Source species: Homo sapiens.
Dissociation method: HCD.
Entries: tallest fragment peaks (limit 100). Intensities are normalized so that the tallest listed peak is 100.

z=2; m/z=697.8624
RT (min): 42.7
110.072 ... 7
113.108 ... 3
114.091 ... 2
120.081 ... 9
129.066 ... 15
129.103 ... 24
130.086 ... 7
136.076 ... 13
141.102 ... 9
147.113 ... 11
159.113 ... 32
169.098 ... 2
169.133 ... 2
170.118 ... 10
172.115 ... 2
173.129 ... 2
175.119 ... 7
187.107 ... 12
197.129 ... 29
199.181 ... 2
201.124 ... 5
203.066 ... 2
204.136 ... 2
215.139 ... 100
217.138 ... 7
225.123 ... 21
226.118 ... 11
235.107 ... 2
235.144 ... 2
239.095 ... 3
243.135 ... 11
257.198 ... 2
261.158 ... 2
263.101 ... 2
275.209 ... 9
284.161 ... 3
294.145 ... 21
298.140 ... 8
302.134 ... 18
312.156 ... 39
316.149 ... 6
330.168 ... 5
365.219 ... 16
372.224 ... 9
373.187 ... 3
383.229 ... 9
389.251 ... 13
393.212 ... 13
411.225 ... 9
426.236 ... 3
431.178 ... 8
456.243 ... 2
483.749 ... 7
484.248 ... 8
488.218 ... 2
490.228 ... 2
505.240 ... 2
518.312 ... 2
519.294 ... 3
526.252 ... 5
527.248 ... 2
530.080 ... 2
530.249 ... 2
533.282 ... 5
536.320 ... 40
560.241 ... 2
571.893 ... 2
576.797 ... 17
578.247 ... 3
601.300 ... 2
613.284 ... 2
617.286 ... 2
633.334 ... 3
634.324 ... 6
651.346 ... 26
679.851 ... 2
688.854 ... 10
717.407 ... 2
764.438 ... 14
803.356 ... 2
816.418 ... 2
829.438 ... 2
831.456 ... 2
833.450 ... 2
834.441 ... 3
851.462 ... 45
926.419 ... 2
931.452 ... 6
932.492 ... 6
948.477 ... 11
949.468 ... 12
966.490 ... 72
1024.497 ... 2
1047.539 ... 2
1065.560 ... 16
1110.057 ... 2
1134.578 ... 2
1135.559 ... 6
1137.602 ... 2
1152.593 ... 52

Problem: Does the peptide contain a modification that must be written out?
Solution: Modifications to report: none.

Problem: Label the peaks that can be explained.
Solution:
147.113,y1 +K
275.209,y2 +K
389.251,y3 +N
536.320,y4 +F
651.346,y5 +D
764.438,y6 +L
851.462,y7 +S
426.236,y7++
966.490,y8 +D
483.749,y8++
1065.560,y9 +V
533.282,y9++
1152.593,y10 +S
576.797,y10++
633.334,y11++ +I
243.135,b2 +EI
330.168,b3 +S
129.103,y1-H2O
130.086,y1-NH3
257.198,y2-H2O
372.224,y3-NH3
518.312,y4-H2O
519.294,y4-NH3
634.324,y5-NH3
833.450,y7-H2O
834.441,y7-NH3
948.477,y8-H2O
949.468,y8-NH3
1047.539,y9-H2O
1134.578,y10-H2O
1135.559,y10-NH3
225.123,b2-H2O
312.156,b3-H2O
411.225,b4-H2O
526.252,b5-H2O
613.284,b6-H2O
215.139,a2
688.854,precursor-H2O++
159.113,internal-SV-CO
169.098,internal-SV-H2O
173.129,internal-IS-CO
187.107,internal-SV
201.124,internal-IS
203.066,internal-DS
235.107,internal-DF-CO
263.101,internal-DF
298.140,internal-DSL-H2O
302.134,internal-SVD
316.149,internal-DSL
431.178,internal-DSLD
490.228,internal-LDFN
505.240,internal-DFNK
120.081,imm F

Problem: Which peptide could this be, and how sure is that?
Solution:
#1 EISVDSLDFNKK 0.99

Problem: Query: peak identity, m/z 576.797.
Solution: The signal at m/z 576.797 corresponds to y10++, namely the last 10 residues (SVDSLDFNKK), charge 2+.

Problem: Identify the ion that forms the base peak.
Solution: The ion observed at m/z 215.139 is a2. It represents the first 2 residues (EI), charge 1+, minus CO.

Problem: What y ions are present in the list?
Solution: y1, y2, y3, y4, y5, y6, y7, y8, y9, y10 and y11.